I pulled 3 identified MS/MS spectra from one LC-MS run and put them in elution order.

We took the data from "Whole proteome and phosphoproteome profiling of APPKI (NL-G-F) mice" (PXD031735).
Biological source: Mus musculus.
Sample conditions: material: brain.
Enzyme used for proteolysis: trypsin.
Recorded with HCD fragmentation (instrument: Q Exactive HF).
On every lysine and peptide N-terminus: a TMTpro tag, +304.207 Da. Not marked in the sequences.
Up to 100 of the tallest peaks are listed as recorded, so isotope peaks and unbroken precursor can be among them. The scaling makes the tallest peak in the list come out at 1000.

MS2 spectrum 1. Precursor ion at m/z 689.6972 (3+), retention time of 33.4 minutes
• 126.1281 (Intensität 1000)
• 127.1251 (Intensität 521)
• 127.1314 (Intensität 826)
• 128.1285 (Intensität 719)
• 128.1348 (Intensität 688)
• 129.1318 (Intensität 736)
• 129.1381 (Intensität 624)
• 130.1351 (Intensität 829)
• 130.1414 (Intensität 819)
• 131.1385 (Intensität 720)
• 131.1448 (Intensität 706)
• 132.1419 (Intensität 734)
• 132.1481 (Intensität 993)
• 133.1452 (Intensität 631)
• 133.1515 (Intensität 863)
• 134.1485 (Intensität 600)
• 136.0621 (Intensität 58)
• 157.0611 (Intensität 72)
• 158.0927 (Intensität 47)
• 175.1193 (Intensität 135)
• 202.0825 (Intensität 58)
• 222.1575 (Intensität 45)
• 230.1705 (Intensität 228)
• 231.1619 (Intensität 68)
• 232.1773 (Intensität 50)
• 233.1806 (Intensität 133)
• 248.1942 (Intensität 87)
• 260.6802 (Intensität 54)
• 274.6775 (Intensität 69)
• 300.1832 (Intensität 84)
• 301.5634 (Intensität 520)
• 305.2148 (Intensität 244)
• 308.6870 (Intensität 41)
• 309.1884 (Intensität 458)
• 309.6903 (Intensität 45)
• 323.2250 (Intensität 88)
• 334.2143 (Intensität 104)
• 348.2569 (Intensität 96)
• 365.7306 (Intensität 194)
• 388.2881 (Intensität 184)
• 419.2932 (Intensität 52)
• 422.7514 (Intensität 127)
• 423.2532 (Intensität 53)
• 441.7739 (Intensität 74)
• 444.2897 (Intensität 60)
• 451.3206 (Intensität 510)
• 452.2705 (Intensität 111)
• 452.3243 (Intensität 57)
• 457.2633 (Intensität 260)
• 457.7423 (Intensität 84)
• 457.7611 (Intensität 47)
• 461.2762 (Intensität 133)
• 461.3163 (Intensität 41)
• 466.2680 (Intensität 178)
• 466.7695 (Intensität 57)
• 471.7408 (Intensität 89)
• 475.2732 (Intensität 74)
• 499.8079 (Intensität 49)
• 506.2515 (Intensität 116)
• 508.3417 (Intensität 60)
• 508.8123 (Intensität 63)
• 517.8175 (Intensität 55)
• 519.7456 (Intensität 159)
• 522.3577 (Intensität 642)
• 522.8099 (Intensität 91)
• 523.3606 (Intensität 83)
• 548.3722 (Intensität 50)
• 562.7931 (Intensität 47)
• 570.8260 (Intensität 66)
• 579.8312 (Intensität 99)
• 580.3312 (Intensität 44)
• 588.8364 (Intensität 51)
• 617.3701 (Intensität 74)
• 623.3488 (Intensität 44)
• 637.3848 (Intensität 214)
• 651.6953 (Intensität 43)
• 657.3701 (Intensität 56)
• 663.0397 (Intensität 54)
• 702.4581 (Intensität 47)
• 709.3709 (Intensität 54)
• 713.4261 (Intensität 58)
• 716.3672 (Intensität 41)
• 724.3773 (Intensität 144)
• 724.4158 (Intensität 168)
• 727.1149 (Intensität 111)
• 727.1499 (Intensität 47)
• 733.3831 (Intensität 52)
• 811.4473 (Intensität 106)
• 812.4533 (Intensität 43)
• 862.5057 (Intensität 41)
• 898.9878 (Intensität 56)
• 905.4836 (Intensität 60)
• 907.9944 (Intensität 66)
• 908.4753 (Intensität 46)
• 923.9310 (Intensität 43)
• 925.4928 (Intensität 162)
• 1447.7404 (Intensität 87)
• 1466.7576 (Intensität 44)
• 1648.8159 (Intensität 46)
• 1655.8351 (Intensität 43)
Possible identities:
1) RSS[Phospho]LNSINSSDAK | 95%
Elemental formula: C70[13C]14H146N21[15N]4O32P
Mass error: +2.1 ppm
Matched intensity: 79%
Annotated peaks: tag reporter 126.1281, tag reporter 127.1251, tag reporter 127.1314, tag reporter 128.1285, tag reporter 128.1348, tag reporter 129.1318, tag reporter 129.1381, tag reporter 130.1351, tag reporter 130.1414, tag reporter 131.1385, tag reporter 131.1448, tag reporter 132.1419, tag reporter 132.1481, tag reporter 133.1452, tag reporter 133.1515, tag reporter 134.1485, internal-NS 202.0825, b1^2 231.1619, b2^2 274.6775, tag ion 305.2148, b3-98^2 309.1884, b3-98^2 iso1 309.6903, b4-98^2 365.7306, b5-98^2 422.7514, b5-98^2 iso1 423.2532, y1 451.3206, y1 iso1 452.3243, b1 461.3163, b6-98^2 466.2680, b6-98^2 iso1 466.7695, b5^2 471.7408, b6-18^2 506.2515, y2 522.3577, b7-98^2 522.8099, y2 iso1 523.3606, b7-18^2 562.7931, b8-98^2 579.8312, b8-98^2 iso1 580.3312, b3-98 617.3701, b9-98^2 623.3488, y3 637.3848, b11-98^2 724.3773, y4 724.4158, y5 811.4473, y5 iso1 812.4533, y6 925.4928, b11-98 1447.7404

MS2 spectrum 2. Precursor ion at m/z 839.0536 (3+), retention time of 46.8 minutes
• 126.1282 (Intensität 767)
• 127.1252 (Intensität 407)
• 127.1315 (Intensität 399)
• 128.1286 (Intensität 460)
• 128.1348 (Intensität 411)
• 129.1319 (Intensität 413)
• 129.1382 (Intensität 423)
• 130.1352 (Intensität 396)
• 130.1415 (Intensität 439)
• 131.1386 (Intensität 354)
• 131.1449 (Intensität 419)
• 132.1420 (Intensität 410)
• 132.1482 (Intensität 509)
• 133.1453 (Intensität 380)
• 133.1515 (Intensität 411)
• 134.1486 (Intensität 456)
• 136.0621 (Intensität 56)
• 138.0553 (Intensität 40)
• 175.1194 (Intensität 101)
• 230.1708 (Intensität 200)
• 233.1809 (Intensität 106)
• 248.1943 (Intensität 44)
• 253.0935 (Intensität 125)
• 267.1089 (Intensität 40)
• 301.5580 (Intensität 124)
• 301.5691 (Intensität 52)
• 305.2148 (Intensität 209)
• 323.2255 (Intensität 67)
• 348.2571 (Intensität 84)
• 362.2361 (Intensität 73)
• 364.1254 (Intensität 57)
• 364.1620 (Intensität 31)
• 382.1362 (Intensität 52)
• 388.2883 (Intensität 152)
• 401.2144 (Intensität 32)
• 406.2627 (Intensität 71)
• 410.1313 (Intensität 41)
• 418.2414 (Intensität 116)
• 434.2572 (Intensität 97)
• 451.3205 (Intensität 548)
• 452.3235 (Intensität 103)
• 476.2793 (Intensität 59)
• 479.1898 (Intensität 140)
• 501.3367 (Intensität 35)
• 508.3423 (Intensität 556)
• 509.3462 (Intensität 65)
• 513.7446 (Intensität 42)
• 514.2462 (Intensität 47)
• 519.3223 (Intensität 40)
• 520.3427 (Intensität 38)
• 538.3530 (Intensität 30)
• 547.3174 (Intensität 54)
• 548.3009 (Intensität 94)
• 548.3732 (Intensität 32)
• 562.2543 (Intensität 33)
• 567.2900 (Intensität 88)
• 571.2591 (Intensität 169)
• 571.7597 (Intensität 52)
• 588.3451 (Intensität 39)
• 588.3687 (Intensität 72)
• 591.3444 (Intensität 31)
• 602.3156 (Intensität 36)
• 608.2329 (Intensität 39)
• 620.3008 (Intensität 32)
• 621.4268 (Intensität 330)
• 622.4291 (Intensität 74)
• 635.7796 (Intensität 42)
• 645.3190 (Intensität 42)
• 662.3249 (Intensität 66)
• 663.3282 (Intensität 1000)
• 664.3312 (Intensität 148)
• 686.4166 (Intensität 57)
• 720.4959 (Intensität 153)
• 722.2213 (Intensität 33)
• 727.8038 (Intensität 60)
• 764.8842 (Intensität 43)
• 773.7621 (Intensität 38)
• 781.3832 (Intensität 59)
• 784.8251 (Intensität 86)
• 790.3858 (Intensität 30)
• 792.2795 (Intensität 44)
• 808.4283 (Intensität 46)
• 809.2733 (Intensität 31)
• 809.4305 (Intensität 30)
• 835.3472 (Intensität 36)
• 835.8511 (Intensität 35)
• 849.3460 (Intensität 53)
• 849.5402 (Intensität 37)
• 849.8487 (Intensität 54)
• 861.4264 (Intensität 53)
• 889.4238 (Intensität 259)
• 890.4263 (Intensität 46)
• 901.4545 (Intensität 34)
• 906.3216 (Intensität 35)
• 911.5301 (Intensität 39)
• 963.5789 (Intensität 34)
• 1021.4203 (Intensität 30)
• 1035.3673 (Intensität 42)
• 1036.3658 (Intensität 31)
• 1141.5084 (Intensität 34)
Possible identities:
1) ENDPEHDES[Phospho]DNEVLGK | 99%
Elemental formula: C89[13C]14H162N23[15N]4O43P
Mass error: -0.7 ppm
Matched intensity: 82%
Annotated peaks: tag reporter 126.1282, tag reporter 127.1252, tag reporter 127.1315, tag reporter 128.1286, tag reporter 128.1348, tag reporter 129.1319, tag reporter 129.1382, tag reporter 130.1352, tag reporter 130.1415, tag reporter 131.1386, tag reporter 131.1449, tag reporter 132.1420, tag reporter 132.1482, tag reporter 133.1453, tag reporter 133.1515, tag reporter 134.1486, internal-HD 253.0935, internal-EH 267.1089, tag ion 305.2148, internal-EHD-18 364.1254, internal-PEH 364.1620, internal-EHD 382.1362, a1 406.2627, b1 434.2572, y1 451.3205, y1 iso1 452.3235, internal-DPEH 479.1898, y2 508.3423, y2 iso1 509.3462, b6^2 513.7446, b6^2 iso1 514.2462, b2 548.3009, b7-18^2 562.2543, b7^2 571.2591, b7^2 iso1 571.7597, internal-PEHDE 608.2329, y3 621.4268, y3 iso1 622.4291, b8^2 635.7796, b3-18 645.3190, b3 663.3282, b3 iso1 664.3312, y4 720.4959, b10-98^2 727.8038, y11-98^2 764.8842, b11-98^2 784.8251, b12-98^2 849.3460, y5 849.5402, b12-98^2 iso1 849.8487, a5 861.4264, b5 889.4238, b5 iso1 890.4263, y6 963.5789, b7 1141.5084

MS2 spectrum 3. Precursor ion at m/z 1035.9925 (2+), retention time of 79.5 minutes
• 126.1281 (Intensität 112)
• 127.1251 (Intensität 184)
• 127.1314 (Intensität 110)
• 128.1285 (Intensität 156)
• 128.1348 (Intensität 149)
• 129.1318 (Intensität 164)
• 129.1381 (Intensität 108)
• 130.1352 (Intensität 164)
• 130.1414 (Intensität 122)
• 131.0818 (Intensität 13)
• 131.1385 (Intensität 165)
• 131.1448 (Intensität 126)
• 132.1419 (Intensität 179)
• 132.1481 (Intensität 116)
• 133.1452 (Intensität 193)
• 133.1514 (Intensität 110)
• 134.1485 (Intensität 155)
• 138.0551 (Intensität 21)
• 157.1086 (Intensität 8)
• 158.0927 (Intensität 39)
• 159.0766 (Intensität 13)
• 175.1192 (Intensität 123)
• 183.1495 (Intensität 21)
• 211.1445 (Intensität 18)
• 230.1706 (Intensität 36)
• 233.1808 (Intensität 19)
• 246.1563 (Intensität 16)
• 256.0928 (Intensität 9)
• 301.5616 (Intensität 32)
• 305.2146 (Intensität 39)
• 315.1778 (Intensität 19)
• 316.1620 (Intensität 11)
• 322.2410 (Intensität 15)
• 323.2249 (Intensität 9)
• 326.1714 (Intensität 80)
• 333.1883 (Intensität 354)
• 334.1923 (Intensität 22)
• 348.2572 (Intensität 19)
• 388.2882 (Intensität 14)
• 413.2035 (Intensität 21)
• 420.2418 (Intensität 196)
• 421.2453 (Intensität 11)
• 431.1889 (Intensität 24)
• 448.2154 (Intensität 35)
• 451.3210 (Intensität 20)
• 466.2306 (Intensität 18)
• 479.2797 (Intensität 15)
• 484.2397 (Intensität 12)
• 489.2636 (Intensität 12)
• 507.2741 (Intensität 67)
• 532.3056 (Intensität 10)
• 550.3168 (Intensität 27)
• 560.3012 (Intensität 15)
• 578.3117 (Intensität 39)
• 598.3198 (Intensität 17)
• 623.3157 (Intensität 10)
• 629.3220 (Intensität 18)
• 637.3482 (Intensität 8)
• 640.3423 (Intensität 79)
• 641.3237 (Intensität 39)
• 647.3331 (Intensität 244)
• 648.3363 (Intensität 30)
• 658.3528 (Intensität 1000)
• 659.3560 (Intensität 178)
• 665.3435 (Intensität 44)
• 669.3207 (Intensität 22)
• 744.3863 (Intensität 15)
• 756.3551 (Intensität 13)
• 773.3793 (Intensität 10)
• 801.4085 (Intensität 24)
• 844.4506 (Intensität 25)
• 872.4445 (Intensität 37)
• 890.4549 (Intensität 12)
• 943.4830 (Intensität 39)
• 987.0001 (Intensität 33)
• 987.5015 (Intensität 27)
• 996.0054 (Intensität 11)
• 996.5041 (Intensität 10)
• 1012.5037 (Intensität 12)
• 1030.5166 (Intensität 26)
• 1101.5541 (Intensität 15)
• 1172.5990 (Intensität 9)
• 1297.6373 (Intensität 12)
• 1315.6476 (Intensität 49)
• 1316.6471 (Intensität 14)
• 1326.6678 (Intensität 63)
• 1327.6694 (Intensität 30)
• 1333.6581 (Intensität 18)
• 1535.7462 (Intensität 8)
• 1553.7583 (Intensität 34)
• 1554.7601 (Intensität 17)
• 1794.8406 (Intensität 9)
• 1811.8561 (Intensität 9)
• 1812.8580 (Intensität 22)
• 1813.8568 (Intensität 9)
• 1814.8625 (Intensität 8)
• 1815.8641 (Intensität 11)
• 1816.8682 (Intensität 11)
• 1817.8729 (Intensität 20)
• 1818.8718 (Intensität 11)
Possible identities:
1) DSAS[Phospho]PGAASGLDPLDSAR | 98%
Elemental formula: C76[13C]7H137N22[15N]2O35P
Mass error: +5.5 ppm
Matched intensity: 91%
Annotated peaks: tag reporter 126.1281, tag reporter 127.1251, tag reporter 127.1314, tag reporter 128.1285, tag reporter 128.1348, tag reporter 129.1318, tag reporter 129.1381, tag reporter 130.1352, tag reporter 130.1414, internal-SA-28 131.0818, tag reporter 131.1385, tag reporter 131.1448, tag reporter 132.1419, tag reporter 132.1481, tag reporter 133.1452, tag reporter 133.1514, tag reporter 134.1485, y1-18 157.1086, y1-17 158.0927, internal-SA 159.0766, y1 175.1192, internal-PL-28 183.1495, internal-PL 211.1445, y2 246.1563, tag ion 305.2146, y3-18 315.1778, y3-17 316.1620, internal-LDP 326.1714, y3 333.1883, y3 iso1 334.1923, internal-PLDS 413.2035, b1 420.2418, b1 iso1 421.2453, y4-17 431.1889, y4 448.2154, a2 479.2797, internal-PLDSA 484.2397, b2-18 489.2636, b2 507.2741, a3 550.3168, b3-18 560.3012, b3 578.3117, y6-18 640.3423, y6-17 641.3237, b4-98 647.3331, b4-98 iso1 648.3363, y6 658.3528, y6 iso1 659.3560, b5-98 744.3863, y7-17 756.3551, y7 773.3793, b6-98 801.4085, b7-98 872.4445, y9 943.4830, prec-98^2 987.0001, prec-98^2 iso1 987.5015, y10-18 1012.5037, y10 1030.5166, y11 1101.5541, y12 1172.5990, b12-98 1315.6476, b12-98 iso1 1316.6471, y14 1326.6678, y14 iso1 1327.6694, y17-98 1553.7583, y17-98 iso1 1554.7601